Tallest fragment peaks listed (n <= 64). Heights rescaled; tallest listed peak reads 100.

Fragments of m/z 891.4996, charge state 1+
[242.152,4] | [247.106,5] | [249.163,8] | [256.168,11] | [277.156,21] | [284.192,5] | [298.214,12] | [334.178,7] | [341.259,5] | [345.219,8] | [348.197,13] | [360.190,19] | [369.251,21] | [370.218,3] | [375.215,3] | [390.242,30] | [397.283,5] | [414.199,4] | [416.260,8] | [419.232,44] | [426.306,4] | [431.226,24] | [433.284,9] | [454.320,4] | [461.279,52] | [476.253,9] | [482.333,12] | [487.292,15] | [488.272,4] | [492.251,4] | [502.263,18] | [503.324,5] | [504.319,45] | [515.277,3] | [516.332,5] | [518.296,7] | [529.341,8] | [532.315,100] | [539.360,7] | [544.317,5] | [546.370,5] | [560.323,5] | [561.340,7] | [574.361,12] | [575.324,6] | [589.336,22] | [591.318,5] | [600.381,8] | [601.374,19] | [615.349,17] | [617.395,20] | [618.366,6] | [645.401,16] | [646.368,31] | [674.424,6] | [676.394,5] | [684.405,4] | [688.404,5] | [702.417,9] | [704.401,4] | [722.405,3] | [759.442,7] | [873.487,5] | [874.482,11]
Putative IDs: {"YLLAALGGN": "99%"}
Mods: none
Molecular formula: C41H66N10O12
Monoisotopic mass: 890.4862 Da
Error: +6.9 ppm
Matched intensity: 56%
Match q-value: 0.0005
Source protein: Large ribosomal subunit protein P2 (RPLP2, P05387)
Location: 7-15
Peaks accounted for:
internal-ALG 242.152
y(3) 247.106
a(2) 249.163
internal-LAA 256.168
b(2) 277.156
internal-LLA 298.214
y(4) 360.190
internal-LLAA 369.251
b(3) 390.242
y(5)-NH3 414.199
y(5) 431.226
a(4) 433.284
b(4) 461.279
y(6) 502.263
a(5) 504.319
b(5) 532.315
y(7) 615.349
b(6) 645.401
a(7) 674.424
b(7)-H2O 684.405
b(7) 702.417
b(8) 759.442
prec-H2O 873.487
prec-NH3 874.482

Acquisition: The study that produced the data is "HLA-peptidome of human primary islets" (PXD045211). The analysed material came from Homo sapiens. Conditions of this sample: material: pancreatic islets; clinical group: non-diabetic donor; treatment: none (untreated); extract: HLA class I-bound peptides (W6/32 immunoprecipitation). A protease was not used on the sample before the peptides were measured. Instrument for these spectra: timsTOF SCP.